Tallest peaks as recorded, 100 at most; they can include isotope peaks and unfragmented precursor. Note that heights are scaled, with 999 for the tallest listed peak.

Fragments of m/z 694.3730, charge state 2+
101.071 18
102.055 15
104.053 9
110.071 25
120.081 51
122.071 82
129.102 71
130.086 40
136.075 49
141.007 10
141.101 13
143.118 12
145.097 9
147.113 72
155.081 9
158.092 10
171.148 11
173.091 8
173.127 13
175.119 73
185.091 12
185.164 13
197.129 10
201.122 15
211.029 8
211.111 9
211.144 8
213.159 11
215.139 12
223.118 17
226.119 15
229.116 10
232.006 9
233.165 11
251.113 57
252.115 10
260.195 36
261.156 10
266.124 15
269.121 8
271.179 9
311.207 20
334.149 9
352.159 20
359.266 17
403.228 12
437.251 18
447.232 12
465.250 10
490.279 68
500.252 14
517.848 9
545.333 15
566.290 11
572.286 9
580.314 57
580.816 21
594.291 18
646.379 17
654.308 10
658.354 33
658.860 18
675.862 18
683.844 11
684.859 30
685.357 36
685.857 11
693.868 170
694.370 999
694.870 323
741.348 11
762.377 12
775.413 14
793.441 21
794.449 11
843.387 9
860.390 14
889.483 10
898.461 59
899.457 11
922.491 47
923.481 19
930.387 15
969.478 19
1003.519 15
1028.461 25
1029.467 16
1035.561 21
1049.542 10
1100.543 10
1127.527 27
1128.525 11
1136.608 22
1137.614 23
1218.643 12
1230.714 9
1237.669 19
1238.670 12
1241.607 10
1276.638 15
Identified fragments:
175.119 → y1
490.279 → y4
775.413 → y7
1003.519 → y9
580.314 → y10++
229.116 → b2
500.252 → b4
898.461 → b8
1100.543 → b10
158.092 → y1-NH3
271.179 → y2-NH3
211.111 → b2-H2O
201.122 → a2
685.357 → precursor-H2O++
694.370 → precursor++
104.053 → Imm-M
580.816 → y10++ M+1
685.857 → precursor-H2O++ M+1
694.870 → precursor++ M+1
899.457 → b8 M+1
Assignment: IDRDLAVDAMIR
Assignment confidence: 99%
Precursor mass error: +1.8 ppm
Explained intensity: 51%
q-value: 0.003
Precursor neutral mass: 1386.731 Da
Residues the ladder does not order: I1-D2, A6-D8, A9-M10

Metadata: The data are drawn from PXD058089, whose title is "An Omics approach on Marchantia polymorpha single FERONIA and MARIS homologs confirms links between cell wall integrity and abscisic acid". Organism: Marchantia polymorpha. Recorded for this sample: run type: fraction series; material: thallus with rhizoids; pooled conditions: Tak-1, Tak-2, Mpfer-1, Mpmri-1; extract: strong cation exchange fractionation; fraction: SCX fraction 8. Protease used: trypsin. Instrument and fragmentation method: Q Exactive Plus, HCD.